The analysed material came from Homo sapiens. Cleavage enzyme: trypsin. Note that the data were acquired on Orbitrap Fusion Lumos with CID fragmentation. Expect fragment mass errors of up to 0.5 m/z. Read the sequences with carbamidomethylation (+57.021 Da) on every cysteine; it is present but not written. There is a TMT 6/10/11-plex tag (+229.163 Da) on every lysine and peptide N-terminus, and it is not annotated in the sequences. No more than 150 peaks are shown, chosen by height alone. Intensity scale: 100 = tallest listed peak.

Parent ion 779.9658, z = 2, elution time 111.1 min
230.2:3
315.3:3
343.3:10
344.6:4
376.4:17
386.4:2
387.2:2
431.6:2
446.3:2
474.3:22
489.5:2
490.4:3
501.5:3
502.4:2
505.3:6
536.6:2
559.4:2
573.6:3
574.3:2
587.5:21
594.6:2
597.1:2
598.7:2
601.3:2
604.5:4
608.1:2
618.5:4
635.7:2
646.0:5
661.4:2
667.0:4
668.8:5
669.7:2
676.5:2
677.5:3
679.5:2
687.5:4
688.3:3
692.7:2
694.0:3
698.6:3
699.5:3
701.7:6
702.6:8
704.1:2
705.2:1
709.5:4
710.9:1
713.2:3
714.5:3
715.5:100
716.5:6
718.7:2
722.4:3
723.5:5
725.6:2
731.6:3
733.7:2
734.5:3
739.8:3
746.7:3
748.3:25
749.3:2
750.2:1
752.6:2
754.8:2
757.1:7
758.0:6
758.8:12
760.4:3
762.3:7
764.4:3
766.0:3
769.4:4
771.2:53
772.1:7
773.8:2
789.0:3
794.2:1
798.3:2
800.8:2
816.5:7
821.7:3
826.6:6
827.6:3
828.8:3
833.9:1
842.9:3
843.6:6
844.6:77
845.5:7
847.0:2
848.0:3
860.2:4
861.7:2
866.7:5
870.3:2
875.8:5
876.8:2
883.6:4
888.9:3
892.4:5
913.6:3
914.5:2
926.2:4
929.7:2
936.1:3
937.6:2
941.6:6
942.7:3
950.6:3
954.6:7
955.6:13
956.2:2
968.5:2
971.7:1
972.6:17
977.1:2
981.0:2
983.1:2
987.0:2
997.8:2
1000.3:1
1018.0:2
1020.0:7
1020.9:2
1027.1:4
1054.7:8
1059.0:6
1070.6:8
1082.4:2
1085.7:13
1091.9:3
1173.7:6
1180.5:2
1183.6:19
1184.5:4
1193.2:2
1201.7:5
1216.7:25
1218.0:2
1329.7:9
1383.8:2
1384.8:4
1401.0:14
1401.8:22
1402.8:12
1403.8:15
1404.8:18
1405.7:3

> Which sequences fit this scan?
LMLQEPLEK
Reliability: near certain
Could also be: none in contention

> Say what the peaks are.
315.3: a_1, 343.3: b_1, 376.4: y_1, 474.3: b_2, 505.3: y_2, 559.4: a_3, 587.5: b_3, 618.5: y_3, 687.5: a_4, 715.5: y_4, 716.5: y_4 iso1, 771.2: precursor-H2O++, 844.6: y_5, 845.5: y_5 iso1, 941.6: b_6, 942.7: b_6 iso1, 954.6: y_6-H2O, 955.6: y_6-NH3, 972.6: y_6, 1054.7: b_7, 1085.7: y_7, 1183.6: b_8, 1184.5: b_8 iso1, 1216.7: y_8

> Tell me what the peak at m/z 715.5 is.
The ion y_4 gives the peak at m/z 715.5; it corresponds to the last 4 residues (PLEK), charge 1+.

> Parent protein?
Cytochrome c oxidase assembly protein COX19 (COX19, Q49B96), residues 67 to 75.

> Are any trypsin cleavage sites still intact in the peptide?
Zero missed sites.

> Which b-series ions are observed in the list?
b1, b2, b3, b6, b7 and b8.